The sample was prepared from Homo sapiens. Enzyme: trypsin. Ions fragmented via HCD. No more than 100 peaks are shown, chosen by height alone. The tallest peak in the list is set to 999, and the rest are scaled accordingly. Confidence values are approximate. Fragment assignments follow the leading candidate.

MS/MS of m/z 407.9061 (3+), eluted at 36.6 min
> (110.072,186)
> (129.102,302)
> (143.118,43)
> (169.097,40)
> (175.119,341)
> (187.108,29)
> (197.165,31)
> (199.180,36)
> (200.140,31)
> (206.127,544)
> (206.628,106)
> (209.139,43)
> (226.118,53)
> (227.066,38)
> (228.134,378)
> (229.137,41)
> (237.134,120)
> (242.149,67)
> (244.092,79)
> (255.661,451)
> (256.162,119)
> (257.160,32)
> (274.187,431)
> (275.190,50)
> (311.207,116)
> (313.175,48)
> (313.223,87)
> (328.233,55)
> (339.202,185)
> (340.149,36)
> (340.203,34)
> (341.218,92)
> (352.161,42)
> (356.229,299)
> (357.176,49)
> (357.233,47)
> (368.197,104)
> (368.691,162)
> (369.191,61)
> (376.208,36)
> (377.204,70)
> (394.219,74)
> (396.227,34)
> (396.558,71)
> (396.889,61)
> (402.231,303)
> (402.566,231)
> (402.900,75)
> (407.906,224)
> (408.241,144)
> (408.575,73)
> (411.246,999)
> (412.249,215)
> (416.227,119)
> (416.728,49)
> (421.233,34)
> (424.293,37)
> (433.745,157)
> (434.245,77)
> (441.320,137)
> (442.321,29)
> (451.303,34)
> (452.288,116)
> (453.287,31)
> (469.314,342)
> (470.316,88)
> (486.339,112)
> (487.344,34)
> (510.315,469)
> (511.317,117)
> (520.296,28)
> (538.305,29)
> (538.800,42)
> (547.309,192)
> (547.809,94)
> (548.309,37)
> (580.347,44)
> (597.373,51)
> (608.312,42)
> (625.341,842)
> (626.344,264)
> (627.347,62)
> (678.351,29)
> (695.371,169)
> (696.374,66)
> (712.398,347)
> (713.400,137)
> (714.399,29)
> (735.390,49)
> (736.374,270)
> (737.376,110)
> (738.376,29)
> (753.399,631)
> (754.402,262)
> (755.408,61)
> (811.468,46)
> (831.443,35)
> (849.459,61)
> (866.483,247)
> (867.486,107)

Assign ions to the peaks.
y1 at 175.119; y2 at 274.187; y3 at 411.246; y3^2 at 206.127; y4 at 510.315; y4^2 at 255.661; y5 at 625.341; y5^2 at 313.175; y6 at 753.399; y6^2 at 377.204; y7 at 866.483; y7^2 at 433.745; y10^2 at 547.309; b4 at 356.229; b5 at 469.314; b6 at 597.373; b7 at 712.398; b8 at 811.468; y2-17 at 257.160; y3-17 at 394.219; y5-17 at 608.312; y6-18 at 735.390; y6-17 at 736.374; y6-18^2 at 368.197; y6-17^2 at 368.691; y7-17 at 849.459; y10-18^2 at 538.305; y10-17^2 at 538.800; b2-17 at 169.097; b3-17 at 226.118; b4-17 at 339.202; b5-18 at 451.303; b5-17 at 452.288; b6-17 at 580.347; b7-17 at 695.371; a4 at 328.233; a5 at 441.320; prec-17^3 at 402.231; prec^3 at 407.906; VH-28 internal at 209.139; GGL internal at 228.134; VH internal at 237.134; LQ internal at 242.149; QD internal at 244.092; GGLL internal at 341.218; DVH internal at 352.161; LQD internal at 357.176; immonium H at 110.072; y3^2 iso1 at 206.628; GGL internal iso1 at 229.137; y4^2 iso1 at 256.162; y2 iso1 at 275.190; b4-17 iso1 at 340.203; b4 iso1 at 357.233; y6-17^2 iso1 at 369.191; prec-17^3 iso1 at 402.566; prec-17^3 iso2 at 402.900; prec^3 iso1 at 408.241; prec^3 iso2 at 408.575; y3 iso1 at 412.249; y7^2 iso1 at 434.245; a5 iso1 at 442.321; b5-17 iso1 at 453.287; b5 iso1 at 470.316; y4 iso1 at 511.317; y10^2 iso1 at 547.809; y10^2 iso2 at 548.309; y5 iso1 at 626.344; y5 iso2 at 627.347; b7-17 iso1 at 696.374; b7 iso1 at 713.400; b7 iso2 at 714.399; y6-17 iso1 at 737.376; y6-17 iso2 at 738.376; y6 iso1 at 754.402; y6 iso2 at 755.408; y7 iso1 at 867.486

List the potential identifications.
KGGLLQDVHVR (near certain)

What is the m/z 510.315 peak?
Identity of m/z 510.315: y4 - the last 4 residues (VHVR), charge 1+.